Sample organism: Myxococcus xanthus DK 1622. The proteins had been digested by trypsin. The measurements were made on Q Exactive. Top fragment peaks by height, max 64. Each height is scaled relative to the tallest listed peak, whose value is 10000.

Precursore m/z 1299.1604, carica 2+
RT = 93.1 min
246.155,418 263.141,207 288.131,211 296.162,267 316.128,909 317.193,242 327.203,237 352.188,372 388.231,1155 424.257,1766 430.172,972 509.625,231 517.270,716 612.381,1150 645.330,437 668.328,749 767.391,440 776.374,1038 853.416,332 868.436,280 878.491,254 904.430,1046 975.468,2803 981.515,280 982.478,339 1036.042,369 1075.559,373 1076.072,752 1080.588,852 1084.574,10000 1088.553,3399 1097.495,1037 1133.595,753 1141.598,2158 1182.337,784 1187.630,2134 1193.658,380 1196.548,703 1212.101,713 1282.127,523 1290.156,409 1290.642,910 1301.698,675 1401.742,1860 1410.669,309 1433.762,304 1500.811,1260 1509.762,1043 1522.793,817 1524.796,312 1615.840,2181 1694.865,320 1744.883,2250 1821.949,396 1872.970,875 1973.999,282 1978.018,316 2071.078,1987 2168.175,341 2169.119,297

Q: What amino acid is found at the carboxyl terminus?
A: Arginine, written R.

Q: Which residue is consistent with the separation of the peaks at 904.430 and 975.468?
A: The peaks are 71.038 apart, matching alanine (A) with residue mass 71.037.

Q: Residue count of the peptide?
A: Its length is 23 residues.

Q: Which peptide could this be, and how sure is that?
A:
1) WENPPTKEDVTLVLAQMQEAAAR: high

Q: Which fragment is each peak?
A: y_2 = 246.155; a_2 = 288.131; PPT internal = 296.162; b_2 = 316.128; y_3 = 317.193; PTK internal = 327.203; y_4 = 388.231; PPTK internal = 424.257; b_3 = 430.172; y_5 = 517.270; y_6 = 645.330; PPTKED internal = 668.328; y_7 = 776.374; b_7 = 853.416; y_8 = 904.430; y_9 = 975.468; b_8 = 982.478; y_19(2+) = 1036.042; y_20-H2O(2+) = 1075.559; y_20-NH3(2+) = 1076.072; y_20(2+) = 1084.574; y_10 = 1088.553; b_9 = 1097.495; y_21(2+) = 1141.598; y_11 = 1187.630; b_10 = 1196.548; b_22(2+) = 1212.101; p-H2O(2+) = 1290.156; p-NH3(2+) = 1290.642; y_13 = 1401.742; b_12 = 1410.669; y_14 = 1500.811; b_13 = 1509.762; y_15 = 1615.840; y_16 = 1744.883; b_16 = 1821.949; y_17 = 1872.970; y_18 = 1973.999; y_19 = 2071.078; y_20 = 2168.175

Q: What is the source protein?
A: DofB protein (dofB, Q1D4M7), residues 19 to 41.

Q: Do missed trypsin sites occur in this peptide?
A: 1, C-terminal to K7.

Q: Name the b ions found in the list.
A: b2, b3, b7, b8, b9, b10, b12, b13, b16 and b22.